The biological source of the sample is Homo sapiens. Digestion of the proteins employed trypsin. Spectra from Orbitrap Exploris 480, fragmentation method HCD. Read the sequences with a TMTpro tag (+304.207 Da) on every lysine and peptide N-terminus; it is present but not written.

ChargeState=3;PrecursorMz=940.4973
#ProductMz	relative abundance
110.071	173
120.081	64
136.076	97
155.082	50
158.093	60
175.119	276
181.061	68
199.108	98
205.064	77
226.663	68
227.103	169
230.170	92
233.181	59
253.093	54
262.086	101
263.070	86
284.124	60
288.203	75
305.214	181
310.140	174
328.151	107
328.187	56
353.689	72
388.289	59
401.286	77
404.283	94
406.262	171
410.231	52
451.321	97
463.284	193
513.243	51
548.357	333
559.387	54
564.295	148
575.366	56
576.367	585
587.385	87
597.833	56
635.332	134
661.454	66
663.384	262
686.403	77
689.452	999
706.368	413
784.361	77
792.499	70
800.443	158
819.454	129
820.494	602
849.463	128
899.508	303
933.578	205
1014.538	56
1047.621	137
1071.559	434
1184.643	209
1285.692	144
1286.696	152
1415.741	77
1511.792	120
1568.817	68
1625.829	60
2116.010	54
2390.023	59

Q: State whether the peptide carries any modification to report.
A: Affirmative: oxidation on M8.

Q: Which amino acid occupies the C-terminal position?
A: R (arginine).

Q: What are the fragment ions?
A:
175.119: y1
288.203: y2
401.286: y3
548.357: y4
663.384: y5
800.443: y6
899.508: y7
1014.538: y8
1071.559: y9
1184.643: y10
1285.692: y11
1511.792: y13
1568.817: y14
1625.829: y15
406.262: b1
463.284: b2
576.367: b3
689.452: b4
820.494: b5
933.578: b6
1047.621: b7
158.093: y1-NH3
661.454: a4
792.499: a5
155.082: internal-GP
199.108: internal-PE-CO
205.064: internal-M(ox)G
227.103: internal-PE
253.093: internal-HD
262.086: internal-NM(ox)
284.124: internal-GPE
310.140: internal-PET-H2O
328.151: internal-PET
513.243: internal-HDFL
110.071: immonium H
120.081: immonium F
305.214: tag ion
1286.696: y11 iso1

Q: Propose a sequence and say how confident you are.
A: TGILMLNM(ox)GGPETLGDVHDFLLR (0.99)

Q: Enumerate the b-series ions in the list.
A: b1, b2, b3, b4, b5, b6 and b7.

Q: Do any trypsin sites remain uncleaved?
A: No missed cleavages.